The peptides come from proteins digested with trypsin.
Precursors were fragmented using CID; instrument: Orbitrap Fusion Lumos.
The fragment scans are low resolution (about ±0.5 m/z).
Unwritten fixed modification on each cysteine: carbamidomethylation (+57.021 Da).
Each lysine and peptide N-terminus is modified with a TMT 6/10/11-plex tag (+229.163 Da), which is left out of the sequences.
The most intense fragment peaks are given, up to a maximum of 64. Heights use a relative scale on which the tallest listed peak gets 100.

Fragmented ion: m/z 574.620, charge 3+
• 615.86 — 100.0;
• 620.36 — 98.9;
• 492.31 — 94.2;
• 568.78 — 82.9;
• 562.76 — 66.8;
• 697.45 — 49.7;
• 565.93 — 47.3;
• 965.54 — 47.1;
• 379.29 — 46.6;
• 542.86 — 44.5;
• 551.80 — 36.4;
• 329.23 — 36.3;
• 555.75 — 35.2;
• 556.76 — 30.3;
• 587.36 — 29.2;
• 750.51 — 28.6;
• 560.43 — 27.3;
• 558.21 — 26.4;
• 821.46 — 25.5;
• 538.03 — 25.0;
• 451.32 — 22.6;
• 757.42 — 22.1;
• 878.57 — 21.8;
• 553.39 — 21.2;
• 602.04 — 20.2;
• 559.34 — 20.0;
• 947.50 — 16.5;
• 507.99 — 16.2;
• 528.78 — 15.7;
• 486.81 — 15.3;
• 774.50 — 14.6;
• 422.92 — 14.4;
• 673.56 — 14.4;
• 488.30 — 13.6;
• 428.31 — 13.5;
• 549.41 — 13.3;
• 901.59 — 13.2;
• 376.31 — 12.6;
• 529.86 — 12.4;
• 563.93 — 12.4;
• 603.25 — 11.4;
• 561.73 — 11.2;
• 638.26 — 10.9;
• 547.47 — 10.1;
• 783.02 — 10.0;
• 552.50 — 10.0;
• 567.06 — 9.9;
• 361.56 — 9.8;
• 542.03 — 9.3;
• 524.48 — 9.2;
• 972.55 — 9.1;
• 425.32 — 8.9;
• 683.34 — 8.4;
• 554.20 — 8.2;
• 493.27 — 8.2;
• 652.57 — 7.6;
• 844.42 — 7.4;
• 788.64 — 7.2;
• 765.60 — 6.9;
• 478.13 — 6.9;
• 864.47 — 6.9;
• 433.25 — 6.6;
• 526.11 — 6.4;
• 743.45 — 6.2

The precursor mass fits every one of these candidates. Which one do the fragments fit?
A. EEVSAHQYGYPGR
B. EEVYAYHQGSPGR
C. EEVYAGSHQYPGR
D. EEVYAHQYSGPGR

Answer C: EEVYAGSHQYPGR. Ion types: b and y; matched: 9 for A, 12 for B, 21 for C and 11 for D.

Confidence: 0.99
Labelled peaks:
mz,ion
329.23,y3
492.31,y4
620.36,y5
757.42,y6
379.29,y6 2+
844.42,y7
422.92,y7 2+
901.59,y8
451.32,y8 2+
972.55,y9
486.81,y9 2+
488.30,b2
587.36,b3
750.51,b4
821.46,b5
878.57,b6
965.54,b7
551.80,b8 2+
615.86,b9 2+
697.45,b10 2+
774.50,b12 2+
947.50,b7-H2O
542.86,b8-H2O 2+
765.60,b12-H2O 2+
493.27,y4 iso1